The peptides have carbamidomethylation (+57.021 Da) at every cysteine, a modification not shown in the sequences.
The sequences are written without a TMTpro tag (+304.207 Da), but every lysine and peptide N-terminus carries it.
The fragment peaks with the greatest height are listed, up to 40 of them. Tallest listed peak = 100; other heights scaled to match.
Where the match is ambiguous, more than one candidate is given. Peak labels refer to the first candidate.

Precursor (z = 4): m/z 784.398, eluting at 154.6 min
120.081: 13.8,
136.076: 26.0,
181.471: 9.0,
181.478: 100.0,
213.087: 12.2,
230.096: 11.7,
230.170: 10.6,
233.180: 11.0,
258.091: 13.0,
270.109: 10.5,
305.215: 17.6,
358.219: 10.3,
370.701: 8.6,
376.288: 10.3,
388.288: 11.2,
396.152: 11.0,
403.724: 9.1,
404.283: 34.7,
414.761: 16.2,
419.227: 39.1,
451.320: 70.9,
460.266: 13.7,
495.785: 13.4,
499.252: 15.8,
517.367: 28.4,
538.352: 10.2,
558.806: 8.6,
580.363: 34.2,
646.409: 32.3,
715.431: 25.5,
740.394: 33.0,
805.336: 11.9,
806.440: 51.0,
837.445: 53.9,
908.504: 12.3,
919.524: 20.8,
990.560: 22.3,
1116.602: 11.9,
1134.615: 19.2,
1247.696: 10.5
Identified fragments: 451.32 (y1), 837.45 (y4), 806.44 (b4), 419.23 (y4^2), 404.28 (b1), 580.36 (y2), 740.39 (y3), 646.41 (b3), 517.37 (b2), 136.08 (imm(Y)), 990.56 (b6), 919.52 (b5), 1134.62 (b8), 305.22 (tag ion), 258.09 (int(PC)), 213.09 (int(PD)), 1116.60 (b8-H2O), 230.10 (int(PC-CO)), 1247.70 (b9), 270.11 (int(PDG)), 376.29 (a1), 370.70 (y3^2)
Best match: VLECLASGIVM(+15.99)PDGSGIYDPCEK
Est. probability: 99%
Modified residues: oxidation on M11
Chemical formula: C123[13C]14H222N28[15N]4O44S3
Theoretical neutral mass: 3133.5631 Da
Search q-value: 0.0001
Neutral mass: 3133.563 Da

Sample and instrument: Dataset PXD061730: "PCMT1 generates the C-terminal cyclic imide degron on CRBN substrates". Species in the dataset: Homo sapiens and Mus musculus. The enzyme used for digestion was trypsin. Acquisition: HCD on Orbitrap Eclipse.